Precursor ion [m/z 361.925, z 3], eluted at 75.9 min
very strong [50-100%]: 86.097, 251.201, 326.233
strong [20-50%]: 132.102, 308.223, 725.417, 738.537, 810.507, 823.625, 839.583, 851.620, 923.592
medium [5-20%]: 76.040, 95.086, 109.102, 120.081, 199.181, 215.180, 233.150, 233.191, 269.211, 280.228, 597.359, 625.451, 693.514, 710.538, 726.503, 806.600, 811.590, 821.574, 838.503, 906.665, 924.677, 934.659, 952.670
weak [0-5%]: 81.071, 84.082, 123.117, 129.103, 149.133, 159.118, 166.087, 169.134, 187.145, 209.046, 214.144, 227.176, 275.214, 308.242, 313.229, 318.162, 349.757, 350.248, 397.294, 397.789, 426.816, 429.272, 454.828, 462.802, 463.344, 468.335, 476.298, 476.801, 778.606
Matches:
1) KRKVLILTL	high
Molecular formula: C51H98N14O11; Bond coverage: 4 of 8; From protein: Alpha-1,6-mannosyl-glycoprotein 2-beta-N-acetylglucosaminyltransferase (MGAT2, Q10469); Neutral mass: 1082.753 Da
Peak labels:
- 84.08: K-NH3 immonium
- 86.10: L/I immonium
- 132.10: y1
- 233.15: y2
- 313.23: b5++
- 625.45: b5
- 710.54: a6
- 738.54: b6
- 823.63: a7
- 851.62: b7
- 924.68: a8
- 934.66: b8-H2O
- 952.67: b8

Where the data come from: Biological source: Homo sapiens. Sample details: material: lung tumor tissue; clinical group: non-small cell lung carcinoma; extract: MHC class I immunoprecipitation (W6/32), eluted peptides. No protease digestion was performed before the peptides were measured. Measurements were performed with orbitrap as the instrument.